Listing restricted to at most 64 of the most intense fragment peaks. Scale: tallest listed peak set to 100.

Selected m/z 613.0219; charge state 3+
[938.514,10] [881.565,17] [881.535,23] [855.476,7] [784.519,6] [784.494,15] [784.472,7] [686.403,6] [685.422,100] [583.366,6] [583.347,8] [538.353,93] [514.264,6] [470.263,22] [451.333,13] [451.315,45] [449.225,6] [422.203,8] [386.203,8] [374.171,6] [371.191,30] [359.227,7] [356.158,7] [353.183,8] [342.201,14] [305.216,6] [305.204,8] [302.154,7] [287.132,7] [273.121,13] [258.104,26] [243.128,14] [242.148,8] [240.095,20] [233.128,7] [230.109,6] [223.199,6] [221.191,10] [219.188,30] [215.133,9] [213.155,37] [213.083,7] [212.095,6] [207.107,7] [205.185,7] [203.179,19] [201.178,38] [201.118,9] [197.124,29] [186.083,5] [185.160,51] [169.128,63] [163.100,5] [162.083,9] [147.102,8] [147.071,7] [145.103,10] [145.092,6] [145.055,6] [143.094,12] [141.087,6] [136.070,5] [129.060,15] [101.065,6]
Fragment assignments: 451.315 y1 +K[iTRAQ8plex]; 538.353 y2 +S; 685.422 y3 +F; 784.494 y4 +V; 881.535 y5 +P; 342.201 b3 +VLE; 470.263 b4 +Q; 583.347 b5 +L; 273.121 internal-SGQ; 353.183 internal-LEQ-H2O; 371.191 internal-LEQ; 374.171 internal-SGQT; 386.203 internal-QLSG; 305.216 whole tag
Top hit: VLEQLSGQTPVFSK[iTRAQ8plex] (0.99)
Mods: an iTRAQ 8-plex tag on K14
Monoisotopic mass: 1836.0300 Da
Intensity explained: 38%
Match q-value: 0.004
Precursor neutral mass: 1836.044 Da

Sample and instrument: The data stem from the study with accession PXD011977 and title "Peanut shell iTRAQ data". In terms of species, the sample is from Arachis hypogaea. Sample conditions: run type: fraction series; material: shell; extract: high-pH reversed-phase peptide fraction; itraq channels: mixed treatment conditions. The proteins underwent trypsin digestion. Note that the instrument was TripleTOF 5600.